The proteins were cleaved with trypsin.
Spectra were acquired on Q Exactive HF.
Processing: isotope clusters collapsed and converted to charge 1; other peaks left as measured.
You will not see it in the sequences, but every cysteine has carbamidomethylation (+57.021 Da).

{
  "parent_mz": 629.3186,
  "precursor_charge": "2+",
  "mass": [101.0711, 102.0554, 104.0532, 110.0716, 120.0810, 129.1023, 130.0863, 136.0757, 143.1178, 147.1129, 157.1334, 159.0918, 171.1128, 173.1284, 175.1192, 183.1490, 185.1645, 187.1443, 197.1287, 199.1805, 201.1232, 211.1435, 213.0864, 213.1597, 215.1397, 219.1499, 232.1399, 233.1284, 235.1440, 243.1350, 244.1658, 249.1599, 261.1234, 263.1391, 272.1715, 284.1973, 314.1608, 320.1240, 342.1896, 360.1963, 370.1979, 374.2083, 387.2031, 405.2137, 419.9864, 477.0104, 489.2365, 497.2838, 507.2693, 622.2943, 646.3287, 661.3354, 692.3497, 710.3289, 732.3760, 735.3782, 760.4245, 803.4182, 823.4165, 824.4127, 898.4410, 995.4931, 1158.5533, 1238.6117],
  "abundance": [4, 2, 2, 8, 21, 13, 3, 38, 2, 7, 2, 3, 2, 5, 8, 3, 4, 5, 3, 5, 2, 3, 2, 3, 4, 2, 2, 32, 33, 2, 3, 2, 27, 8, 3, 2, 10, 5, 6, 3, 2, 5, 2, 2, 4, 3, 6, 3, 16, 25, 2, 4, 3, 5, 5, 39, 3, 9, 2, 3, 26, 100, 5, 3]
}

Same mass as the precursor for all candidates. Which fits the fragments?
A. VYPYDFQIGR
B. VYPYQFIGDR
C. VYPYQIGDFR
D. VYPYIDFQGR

VYPYIDFQGR (D). b and y ions matched: 8 for A, 7 for B, 7 for C and 10 for D.

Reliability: 0.99
Ions assigned: 175.1192 = y1+ +R | 232.1399 = y2+ +G | 507.2693 = y4+ +FQ | 622.2943 = y5+ +D | 735.3782 = y6+ +I | 995.4931 = y8+ +PY | 1158.5533 = y9+ +Y | 263.1391 = b2+ +VY | 360.1963 = b3+ +P | 898.4410 = b7+ | 342.1896 = y3-H2O+ | 235.1440 = a2+ | 233.1284 = YP-CO internal | 261.1234 = YP internal | 374.2083 = PYI internal | 489.2365 = PYID internal | 101.0711 = Imm-Q | 120.0810 = Imm-F | 136.0757 = Imm-Y